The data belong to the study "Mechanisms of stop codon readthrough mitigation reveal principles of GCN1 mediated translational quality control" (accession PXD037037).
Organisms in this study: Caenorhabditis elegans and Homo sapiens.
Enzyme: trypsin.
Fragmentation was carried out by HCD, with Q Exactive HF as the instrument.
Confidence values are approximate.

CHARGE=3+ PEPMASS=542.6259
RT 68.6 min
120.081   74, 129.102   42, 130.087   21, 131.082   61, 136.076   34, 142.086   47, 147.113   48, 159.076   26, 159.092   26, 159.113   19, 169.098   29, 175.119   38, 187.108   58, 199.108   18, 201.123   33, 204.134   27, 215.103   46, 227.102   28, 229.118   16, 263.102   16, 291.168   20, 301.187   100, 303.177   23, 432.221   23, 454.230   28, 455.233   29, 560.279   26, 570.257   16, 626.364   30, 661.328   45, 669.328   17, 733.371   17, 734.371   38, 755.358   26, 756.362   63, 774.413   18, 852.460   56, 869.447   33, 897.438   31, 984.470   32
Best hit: LNRELPEITQEGAR
Confidence in the match: very high, 99%
Molecular formula: C68H116N22O24
Mass error: +1.6 ppm
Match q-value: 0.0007
From protein: WD_REPEATS_REGION domain-containing protein (CELE_F46C5.9, G5EFD7)
Species: Caenorhabditis elegans
Observed mass: 1624.856 Da
Order taken from the database: L1-L5, P6-E7, G12-A13
Matched peaks: 175.119 y1, 303.177 y3, 432.221 y4, 560.279 y5, 626.364 b5, 661.328 y6, 774.413 y7, 852.460 b7